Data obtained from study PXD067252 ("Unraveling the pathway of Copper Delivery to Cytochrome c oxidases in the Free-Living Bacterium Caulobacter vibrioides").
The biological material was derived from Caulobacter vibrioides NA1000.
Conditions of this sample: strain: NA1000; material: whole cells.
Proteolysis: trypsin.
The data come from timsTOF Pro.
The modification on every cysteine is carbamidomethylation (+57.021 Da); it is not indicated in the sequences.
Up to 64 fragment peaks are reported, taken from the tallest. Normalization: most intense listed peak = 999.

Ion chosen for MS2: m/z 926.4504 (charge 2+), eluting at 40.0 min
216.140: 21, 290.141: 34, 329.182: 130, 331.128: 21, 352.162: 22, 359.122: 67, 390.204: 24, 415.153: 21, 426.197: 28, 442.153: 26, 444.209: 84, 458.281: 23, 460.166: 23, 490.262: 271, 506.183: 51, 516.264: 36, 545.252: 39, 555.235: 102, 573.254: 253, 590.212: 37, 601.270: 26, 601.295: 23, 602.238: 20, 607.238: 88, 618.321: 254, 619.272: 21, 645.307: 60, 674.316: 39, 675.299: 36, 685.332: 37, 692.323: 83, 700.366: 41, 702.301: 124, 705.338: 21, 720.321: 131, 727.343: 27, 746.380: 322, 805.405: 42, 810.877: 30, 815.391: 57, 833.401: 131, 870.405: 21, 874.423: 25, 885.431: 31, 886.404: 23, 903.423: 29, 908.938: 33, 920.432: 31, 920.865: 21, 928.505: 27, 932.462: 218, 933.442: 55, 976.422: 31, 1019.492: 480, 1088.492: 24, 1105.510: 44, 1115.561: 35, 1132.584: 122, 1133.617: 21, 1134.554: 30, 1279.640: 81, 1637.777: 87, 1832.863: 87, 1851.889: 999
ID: LTNDEFLSWQQSIDR
Confidence: near certain
Other possibilities: -
Calculated monoisotopic mass: 1850.8799 Da | Precursor error: +3.4 ppm | Share of listed intensity explained: 79% | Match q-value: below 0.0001 | Protein match: CtrA inhibitory protein SciP (sciP, A0A0H3C507) | Position in protein: 64-78 | Species: Caulobacter vibrioides | Observed mass: 1850.886 Da
Fragment annotation: y2 = 290.141, b3 = 329.182, internal TND = 331.128, internal NDE = 359.122, internal EFL = 390.204, b4-H2O = 426.197, b4 = 444.209, internal TNDE = 460.166, y4 = 490.262, b5-H2O = 555.235, b5 = 573.254, y5-NH3 = 601.295, y5 = 618.321, a6 = 692.323, b6-H2O = 702.301, b6 = 720.321, y6 = 746.380, a7 = 805.405, y13-NH3²⁺ = 810.877, b7-H2O = 815.391, b7 = 833.401, b8-NH3 = 903.423, b8 = 920.432, y7 = 932.462, y8 = 1019.492, b9-H2O = 1088.492, y9-NH3 = 1115.561, y9 = 1132.584, y10 = 1279.640, y13 = 1637.777, precursor = 1851.889